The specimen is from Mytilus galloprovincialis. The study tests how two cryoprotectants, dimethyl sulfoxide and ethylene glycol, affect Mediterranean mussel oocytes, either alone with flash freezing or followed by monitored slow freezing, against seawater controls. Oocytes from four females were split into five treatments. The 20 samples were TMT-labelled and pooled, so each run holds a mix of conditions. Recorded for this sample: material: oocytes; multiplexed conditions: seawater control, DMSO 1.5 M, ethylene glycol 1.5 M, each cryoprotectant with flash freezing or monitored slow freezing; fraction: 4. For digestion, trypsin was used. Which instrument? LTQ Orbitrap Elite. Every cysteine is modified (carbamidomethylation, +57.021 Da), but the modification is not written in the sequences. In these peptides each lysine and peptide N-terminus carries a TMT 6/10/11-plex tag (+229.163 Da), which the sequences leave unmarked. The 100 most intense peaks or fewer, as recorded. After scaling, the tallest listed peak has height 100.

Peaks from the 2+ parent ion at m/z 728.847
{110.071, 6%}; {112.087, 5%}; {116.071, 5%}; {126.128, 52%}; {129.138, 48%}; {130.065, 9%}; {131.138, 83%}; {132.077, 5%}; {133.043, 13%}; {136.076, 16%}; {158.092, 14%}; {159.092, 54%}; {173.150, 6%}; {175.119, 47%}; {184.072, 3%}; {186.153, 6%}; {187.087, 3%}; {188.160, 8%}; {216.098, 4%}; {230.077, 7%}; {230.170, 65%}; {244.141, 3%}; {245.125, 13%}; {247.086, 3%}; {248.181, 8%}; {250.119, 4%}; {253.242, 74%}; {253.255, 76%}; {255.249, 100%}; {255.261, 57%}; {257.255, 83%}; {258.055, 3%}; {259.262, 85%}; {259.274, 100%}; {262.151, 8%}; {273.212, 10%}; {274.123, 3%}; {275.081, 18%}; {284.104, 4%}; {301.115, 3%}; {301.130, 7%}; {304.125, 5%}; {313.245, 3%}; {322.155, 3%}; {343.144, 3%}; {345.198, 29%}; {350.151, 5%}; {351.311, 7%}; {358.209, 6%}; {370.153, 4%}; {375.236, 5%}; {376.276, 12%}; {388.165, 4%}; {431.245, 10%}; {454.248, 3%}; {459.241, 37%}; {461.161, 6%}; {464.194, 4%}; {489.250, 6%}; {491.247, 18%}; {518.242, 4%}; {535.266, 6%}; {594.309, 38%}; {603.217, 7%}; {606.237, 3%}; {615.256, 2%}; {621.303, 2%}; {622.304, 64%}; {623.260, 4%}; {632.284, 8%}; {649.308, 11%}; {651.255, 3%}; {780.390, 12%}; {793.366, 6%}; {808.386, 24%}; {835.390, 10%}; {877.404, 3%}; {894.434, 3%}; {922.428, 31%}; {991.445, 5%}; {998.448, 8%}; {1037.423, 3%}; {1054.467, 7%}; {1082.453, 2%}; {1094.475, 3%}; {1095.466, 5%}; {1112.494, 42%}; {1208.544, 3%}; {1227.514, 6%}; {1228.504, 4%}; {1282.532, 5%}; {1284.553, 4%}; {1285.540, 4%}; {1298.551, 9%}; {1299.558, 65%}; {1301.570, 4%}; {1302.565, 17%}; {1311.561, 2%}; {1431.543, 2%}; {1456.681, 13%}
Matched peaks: 175.119 is y1 +R; 262.151 is y2 +S; 375.236 is y3 +L; 535.266 is y4 +C; 649.308 is y5 +N; 835.390 is y6 +W; 998.448 is y7 +Y; 1112.494 is y8 +N; 345.198 is b1 +D; 459.241 is b2 +N; 622.304 is b3 +Y; 808.386 is b4 +W; 922.428 is b5 +N; 1082.453 is b6 +C; 158.092 is y1-NH3; 244.141 is y2-H2O; 245.125 is y2-NH3; 358.209 is y3-NH3; 518.242 is y4-NH3; 632.284 is y5-NH3; 1094.475 is y8-H2O; 1095.466 is y8-NH3; 431.245 is a2; 594.309 is a3; 780.390 is a4; 894.434 is a5; 1054.467 is a6; 1456.681 is precursor; 388.165 is internal NCL; 461.161 is internal WNC; 464.194 is internal NYW; 112.087 is Imm-R-NH3; 133.043 is Imm-C(cam); 136.076 is Imm-Y; 159.092 is Imm-W; 230.170 is whole tag; 126.128 is reporter ion; 129.138 is reporter ion; 131.138 is reporter ion
First choice: DNYWNCLSR [99%]
Mods: only the fixed ones
Chemical formula: C60[13C]4H94N17[15N]O19S
Explained intensity: 47%
Bonds covered: 8 of 8
From protein: Cytochrome c oxidase assembly factor 6 (MGAL_10B063698, A0A8B6BWF7)
Position in protein: 22-30
Species: Mytilus galloprovincialis